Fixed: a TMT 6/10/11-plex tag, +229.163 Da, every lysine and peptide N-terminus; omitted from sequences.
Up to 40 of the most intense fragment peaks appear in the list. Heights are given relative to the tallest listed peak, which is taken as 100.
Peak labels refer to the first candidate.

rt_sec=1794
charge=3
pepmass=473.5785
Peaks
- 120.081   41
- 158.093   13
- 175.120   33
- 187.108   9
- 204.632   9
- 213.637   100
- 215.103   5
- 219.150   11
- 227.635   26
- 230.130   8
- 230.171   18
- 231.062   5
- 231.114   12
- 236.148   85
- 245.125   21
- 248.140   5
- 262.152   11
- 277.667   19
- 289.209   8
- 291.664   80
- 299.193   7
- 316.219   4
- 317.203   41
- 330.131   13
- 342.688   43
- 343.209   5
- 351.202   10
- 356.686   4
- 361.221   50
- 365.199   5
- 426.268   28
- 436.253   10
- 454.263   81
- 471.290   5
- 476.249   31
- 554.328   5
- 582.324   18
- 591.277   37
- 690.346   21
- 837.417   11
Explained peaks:
y1+ +R: 175.120
y2+ +S: 262.152
y3+ +V: 361.221
y4+ +D: 476.249
y5+ +D: 591.277
y6+ +V: 690.346
y7+ +F: 837.417
b1+ +S: 317.203
b2+ +H: 454.263
b2++: 227.635
b3+ +Q: 582.324
b3++: 291.664
b4++ +F: 365.199
y1-NH3+: 158.093
y2-NH3+: 245.125
y3-H2O+: 343.209
b2-H2O+: 436.253
b4-NH3++: 356.686
a1+: 289.209
a2+: 426.268
a3+: 554.328
internal VS: 187.108
internal VD: 215.103
internal DD: 231.062
internal VDD: 330.131
F immonium: 120.081
whole tag: 230.171
Peptide call: SHQFVDDVSR
Estimated confidence: firm
Mass error: -1.1 ppm
Cleavages seen: 9 of 9
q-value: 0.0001
Stretches of unproven order: none

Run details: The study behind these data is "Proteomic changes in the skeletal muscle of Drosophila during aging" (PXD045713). Sampled organism(s): Drosophila melanogaster. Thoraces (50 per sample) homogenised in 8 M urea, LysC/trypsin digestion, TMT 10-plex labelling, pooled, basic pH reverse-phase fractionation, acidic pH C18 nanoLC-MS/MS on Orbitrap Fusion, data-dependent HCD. Recorded for this sample: run type: fraction series; strain: w1118; material: thorax (skeletal muscle), male; mixed conditions: age 1 week and 8 weeks; fraction: 6. Proteins were proteolysed with trypsin. Fragment spectra were generated by HCD and measured on Orbitrap Fusion.